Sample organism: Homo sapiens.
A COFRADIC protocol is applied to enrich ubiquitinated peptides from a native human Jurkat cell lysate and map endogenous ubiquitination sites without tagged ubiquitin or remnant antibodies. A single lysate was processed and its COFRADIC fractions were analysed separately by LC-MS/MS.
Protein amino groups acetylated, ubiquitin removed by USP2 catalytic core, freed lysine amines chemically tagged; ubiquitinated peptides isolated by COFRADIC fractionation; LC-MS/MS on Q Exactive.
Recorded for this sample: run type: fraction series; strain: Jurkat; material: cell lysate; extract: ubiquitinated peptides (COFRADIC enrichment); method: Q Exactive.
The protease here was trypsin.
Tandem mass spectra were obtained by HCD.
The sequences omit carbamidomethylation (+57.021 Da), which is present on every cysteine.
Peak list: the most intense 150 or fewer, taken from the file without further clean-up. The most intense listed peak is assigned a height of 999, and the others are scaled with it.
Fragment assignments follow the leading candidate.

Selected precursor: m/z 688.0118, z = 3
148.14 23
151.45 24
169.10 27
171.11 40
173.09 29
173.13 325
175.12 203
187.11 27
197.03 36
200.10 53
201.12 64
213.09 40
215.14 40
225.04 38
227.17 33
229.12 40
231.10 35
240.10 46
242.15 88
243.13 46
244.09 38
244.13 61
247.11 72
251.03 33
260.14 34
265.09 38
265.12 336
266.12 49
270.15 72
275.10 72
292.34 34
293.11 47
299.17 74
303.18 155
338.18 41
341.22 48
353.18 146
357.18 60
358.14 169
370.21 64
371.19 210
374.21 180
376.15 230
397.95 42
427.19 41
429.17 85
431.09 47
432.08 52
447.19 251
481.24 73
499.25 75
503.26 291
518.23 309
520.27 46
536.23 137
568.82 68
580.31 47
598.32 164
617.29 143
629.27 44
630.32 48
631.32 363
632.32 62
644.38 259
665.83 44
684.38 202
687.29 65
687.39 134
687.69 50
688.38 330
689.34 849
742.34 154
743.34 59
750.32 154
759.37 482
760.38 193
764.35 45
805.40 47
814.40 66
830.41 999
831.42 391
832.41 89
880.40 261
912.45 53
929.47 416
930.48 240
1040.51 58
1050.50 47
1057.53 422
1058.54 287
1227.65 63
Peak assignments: 175.12 y1; 303.18 y2; 374.21 y3; 503.26 y4; 631.32 y5; 759.37 y6; 830.41 y7; 929.47 y8; 1057.53 y9; 1227.65 y10; 293.11 b2; 536.23 b5; 764.35 b7; 742.34 y6-17; 912.45 y8-17; 1040.51 y9-17; 520.27 y9-18^2+; 275.10 b2-18; 376.15 b3-18; 447.19 b4-18; 518.23 b5-18; 265.12 a2; 171.11 AV internal; 173.09 TA internal; 200.10 AQ internal; 201.12 VE-28 internal; 229.12 VE internal; 242.15 AK[Acetyl] internal; 244.13 TAA internal; 299.17 K[Acetyl]Q internal; 353.18 EAK[Acetyl]-18 internal; 370.21 AK[Acetyl]Q internal; 371.19 EAK[Acetyl] internal; 499.25 EAK[Acetyl]Q internal; 266.12 a2 iso1; 632.32 y5 iso1; 760.38 y6 iso1; 831.42 y7 iso1; 832.41 y7 iso2; 930.48 y8 iso1; 1058.54 y9 iso1
Match: EYTAAVEAK[Acetyl]QVAQQEAQR
Confidence: confident, 99%
Not ruled out: none
Mods: acetylation on K9
Elemental formula: C87H140N26O32
Mass error: +0.4 ppm
Share of listed intensity explained: 61%
Backbone bonds with an ion: 13 of 17
Protein match: Prohibitin-2 (PHB2, Q99623)
Measured neutral mass: 2061.014 Da
Order not shown by the fragments: E1-Y2, T3-A5, V6-E7